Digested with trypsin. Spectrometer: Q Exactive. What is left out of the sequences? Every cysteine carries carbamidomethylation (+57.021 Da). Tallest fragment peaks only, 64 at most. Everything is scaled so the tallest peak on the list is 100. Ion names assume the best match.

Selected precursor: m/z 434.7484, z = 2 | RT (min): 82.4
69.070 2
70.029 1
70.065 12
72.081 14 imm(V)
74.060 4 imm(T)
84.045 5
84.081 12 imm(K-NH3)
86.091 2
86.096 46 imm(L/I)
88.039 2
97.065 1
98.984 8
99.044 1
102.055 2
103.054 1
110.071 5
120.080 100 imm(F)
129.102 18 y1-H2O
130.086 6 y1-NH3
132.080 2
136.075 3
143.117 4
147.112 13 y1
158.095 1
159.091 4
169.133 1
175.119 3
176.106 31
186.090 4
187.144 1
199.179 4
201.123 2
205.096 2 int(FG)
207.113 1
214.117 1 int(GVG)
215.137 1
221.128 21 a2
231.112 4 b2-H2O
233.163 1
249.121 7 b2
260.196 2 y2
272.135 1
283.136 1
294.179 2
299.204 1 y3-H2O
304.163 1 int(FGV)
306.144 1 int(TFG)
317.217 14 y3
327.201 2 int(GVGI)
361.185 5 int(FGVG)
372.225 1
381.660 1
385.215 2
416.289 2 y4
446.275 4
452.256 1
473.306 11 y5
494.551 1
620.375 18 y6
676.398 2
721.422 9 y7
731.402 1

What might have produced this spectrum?
1. FTFGVGIK, 99%

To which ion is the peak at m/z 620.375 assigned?
Ion y6 is the peak at m/z 620.375: the last 6 residues (FGVGIK), charge 1+.

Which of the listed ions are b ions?
b2.

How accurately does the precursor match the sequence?
Using the theoretical m/z of 434.7500, one obtains an error of -3.7 ppm.